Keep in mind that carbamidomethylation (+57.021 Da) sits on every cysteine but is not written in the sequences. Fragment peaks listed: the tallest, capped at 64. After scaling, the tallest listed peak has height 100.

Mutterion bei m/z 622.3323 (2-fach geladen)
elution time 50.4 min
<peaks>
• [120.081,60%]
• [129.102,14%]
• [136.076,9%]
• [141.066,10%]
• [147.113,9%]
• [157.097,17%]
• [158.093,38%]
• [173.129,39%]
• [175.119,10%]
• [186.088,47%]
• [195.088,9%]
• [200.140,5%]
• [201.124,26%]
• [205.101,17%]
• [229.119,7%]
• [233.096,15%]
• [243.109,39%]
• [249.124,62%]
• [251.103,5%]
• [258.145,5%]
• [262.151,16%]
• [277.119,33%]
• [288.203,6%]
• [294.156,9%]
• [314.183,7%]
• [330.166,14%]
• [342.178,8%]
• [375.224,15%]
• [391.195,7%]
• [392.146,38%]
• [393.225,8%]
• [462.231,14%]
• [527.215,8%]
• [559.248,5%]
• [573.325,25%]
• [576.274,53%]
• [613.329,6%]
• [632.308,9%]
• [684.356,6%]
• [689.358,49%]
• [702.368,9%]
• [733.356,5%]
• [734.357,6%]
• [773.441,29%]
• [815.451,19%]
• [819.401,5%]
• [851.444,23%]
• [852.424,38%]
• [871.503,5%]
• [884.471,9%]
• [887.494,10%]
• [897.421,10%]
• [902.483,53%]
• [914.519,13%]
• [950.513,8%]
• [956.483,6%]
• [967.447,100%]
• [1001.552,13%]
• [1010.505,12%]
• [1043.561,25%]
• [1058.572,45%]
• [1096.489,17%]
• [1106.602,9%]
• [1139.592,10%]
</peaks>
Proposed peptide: NAGVEGS[Formyl]LIVEK (confidence 0.85)
Chemical formula: C53H90N14O20
Error: +3.6 ppm
Matched intensity: 27%
Bonds covered: 6 of 11
Neutral mass: 1242.650 Da
Annotated peaks: 129.102 y1-H2O | 147.113 y1 | 158.093 a2 | 186.088 b2 | 243.109 b3 | 258.145 y2-H2O | 314.183 a4 | 342.178 b4 | 375.224 y3 | 613.329 prec-H2O²⁺ | 773.441 y7 | 884.471 y8-H2O | 902.483 y8 | 1001.552 y9 | 1058.572 y10

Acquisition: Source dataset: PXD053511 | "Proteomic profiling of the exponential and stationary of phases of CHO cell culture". Organism: Cricetulus griseus. Conditions of this sample: strain: CHO-K1GS (non-antibody producing); material: cell pellet; medium: CD FortiCHO with 4 mM L-glutamine; treatment: cycloheximide before harvest; dose: 100 µg/ml for 5 min; time: 96 h (exponential phase). Digested with trypsin. MS instrument: Orbitrap Eclipse | fragmentation: HCD.